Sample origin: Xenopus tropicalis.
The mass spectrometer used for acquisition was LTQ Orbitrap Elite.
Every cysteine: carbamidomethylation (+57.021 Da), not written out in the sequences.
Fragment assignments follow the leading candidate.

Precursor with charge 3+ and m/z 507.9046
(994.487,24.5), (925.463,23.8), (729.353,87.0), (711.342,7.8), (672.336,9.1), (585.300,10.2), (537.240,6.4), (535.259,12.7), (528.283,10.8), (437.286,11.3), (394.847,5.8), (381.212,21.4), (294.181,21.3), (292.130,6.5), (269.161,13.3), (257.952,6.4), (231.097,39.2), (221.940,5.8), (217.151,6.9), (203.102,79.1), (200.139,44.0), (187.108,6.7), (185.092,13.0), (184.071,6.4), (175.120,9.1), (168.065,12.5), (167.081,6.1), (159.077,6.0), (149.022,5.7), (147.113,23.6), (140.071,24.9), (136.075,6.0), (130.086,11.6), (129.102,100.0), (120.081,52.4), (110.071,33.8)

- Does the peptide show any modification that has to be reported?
  Yes, the peptide carries phosphorylation on S5.

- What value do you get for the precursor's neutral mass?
  1520.692 Da, where the mass equals 3 times (m/z − 1.00728).

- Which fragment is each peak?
  147.113 [y1] | 294.181 [y2] | 381.212 [y3] | 528.283 [y4] | 585.300 [y5] | 672.336 [y6] | 729.353 [y7] | 925.463 [y9] | 231.097 [b2] | 129.102 [y1-H2O] | 130.086 [y1-NH3] | 711.342 [y7-H2O] | 994.487 [y10-H3PO4] | 203.102 [a2] | 200.139 [internal-AK] | 292.130 [internal-SGF] | 120.081 [imm F]

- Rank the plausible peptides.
  TEAKS(ph)PVGSGFSFK
Estimated confidence: firm, 98%

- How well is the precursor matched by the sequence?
  The calculated m/z equals 507.9044; accordingly, the error equals +0.5 ppm.

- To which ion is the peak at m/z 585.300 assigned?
  You are looking at y5 at m/z 585.300, which corresponds to the last 5 residues (GFSFK), charge 1+.

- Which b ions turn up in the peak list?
  b2.